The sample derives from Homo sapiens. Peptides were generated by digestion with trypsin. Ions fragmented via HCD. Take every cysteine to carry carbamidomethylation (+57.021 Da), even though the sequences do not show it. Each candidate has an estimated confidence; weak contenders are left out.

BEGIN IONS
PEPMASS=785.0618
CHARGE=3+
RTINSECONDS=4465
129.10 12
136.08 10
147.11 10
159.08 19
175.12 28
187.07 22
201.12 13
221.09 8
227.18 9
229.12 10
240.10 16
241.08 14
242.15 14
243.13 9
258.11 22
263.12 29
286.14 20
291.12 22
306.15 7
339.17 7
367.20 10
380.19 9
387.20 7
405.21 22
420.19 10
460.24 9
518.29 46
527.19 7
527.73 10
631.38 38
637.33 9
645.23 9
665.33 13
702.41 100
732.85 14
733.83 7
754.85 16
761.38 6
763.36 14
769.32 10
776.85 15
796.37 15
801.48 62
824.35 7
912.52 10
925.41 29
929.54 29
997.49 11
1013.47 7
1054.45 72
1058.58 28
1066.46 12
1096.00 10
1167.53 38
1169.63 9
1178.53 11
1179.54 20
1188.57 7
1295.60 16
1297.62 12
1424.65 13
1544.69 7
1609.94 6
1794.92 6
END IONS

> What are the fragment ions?
175.12 [y1 +R], 405.21 [y3 +TE], 518.29 [y4 +L], 631.38 [y5 +L], 702.41 [y6 +A], 801.48 [y7 +V], 929.54 [y8 +Q], 1058.58 [y9 +E], 187.07 [b2 +N[+0.9840]A], 286.14 [b3 +V], 665.33 [b6 +LEH], 796.37 [b7 +M], 925.41 [b8 +E], 1054.45 [b9 +E], 527.73 [b9^2+], 1167.53 [b10 +L], 1295.60 [b11 +Q], 1424.65 [b12 +E], 776.85 [b13^2+ +Q], 387.20 [y3-18], 912.52 [y8-17], 159.08 [a2], 637.33 [a6], 227.18 [internal-LL], 240.10 [internal-QE-18], 242.15 [internal-LQ], 243.13 [internal-LE], 258.11 [internal-QE], 380.19 [internal-LEH], 527.19 [internal-EHME]

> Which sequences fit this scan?
N[+0.9840]AVLEHMEELQEQVALLTER - 0.99

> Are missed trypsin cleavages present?
None.

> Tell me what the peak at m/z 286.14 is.
The peak at m/z 286.14 is the ion b3, which here means the first 3 residues (NAV), charge 1+.

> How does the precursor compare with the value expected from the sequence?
+0.2 ppm, based on a calculated m/z of 785.0617.

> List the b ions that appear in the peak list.
b2, b3, b6, b7, b8, b9, b10, b11, b12 and b13.